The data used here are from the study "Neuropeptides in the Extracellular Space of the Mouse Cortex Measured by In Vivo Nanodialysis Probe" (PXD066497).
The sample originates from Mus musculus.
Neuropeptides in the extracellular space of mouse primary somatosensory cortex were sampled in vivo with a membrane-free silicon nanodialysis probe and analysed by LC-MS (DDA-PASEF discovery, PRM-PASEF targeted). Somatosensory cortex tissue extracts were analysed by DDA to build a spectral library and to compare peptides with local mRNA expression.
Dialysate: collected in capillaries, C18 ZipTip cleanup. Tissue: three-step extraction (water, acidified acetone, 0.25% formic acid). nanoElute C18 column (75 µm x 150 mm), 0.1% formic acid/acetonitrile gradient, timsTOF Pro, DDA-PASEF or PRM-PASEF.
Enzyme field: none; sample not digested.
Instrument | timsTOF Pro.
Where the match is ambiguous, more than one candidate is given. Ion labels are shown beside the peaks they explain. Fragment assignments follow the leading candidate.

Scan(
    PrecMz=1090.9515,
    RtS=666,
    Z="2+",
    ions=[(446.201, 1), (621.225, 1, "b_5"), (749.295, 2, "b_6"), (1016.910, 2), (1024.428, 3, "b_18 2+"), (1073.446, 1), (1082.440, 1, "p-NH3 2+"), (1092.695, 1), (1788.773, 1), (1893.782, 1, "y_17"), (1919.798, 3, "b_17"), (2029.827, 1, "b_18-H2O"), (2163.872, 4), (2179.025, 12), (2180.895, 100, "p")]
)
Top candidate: WTSDMQGDGEEQNKEALQD
Confidence: 90%
Modifications: none | Elemental formula: C88H133N25O38S | Monoisotopic mass: 2179.8964 Da | Mass error: -3.6 ppm | Bond coverage: 5 of 18 | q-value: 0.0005 | Protein's organism: Mus musculus